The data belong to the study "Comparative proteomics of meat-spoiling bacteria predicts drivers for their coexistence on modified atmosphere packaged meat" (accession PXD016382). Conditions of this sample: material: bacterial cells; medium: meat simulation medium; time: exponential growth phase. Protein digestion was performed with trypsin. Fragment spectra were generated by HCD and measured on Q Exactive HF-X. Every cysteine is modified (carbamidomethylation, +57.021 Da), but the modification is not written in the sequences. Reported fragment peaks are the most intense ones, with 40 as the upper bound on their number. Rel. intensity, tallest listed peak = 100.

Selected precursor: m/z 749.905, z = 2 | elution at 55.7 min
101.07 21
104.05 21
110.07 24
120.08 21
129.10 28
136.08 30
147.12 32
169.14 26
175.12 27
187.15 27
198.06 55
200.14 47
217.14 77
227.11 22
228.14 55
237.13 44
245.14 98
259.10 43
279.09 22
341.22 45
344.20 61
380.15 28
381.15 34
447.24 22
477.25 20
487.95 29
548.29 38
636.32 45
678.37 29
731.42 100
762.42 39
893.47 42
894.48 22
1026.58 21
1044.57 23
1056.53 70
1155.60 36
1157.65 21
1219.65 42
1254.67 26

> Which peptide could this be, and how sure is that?
* MIVVYMTLTGQSR (99%)

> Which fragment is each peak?
imm. Q 101.07, imm. M 104.05, imm. Y 136.08, y1 175.12, a2 217.14, b2 245.14, b3 344.20, y4 447.24, y5 548.29, y7 762.42, y8 893.47, y9 1056.53, y10 1155.60, b11-H2O 1219.65, y11 1254.67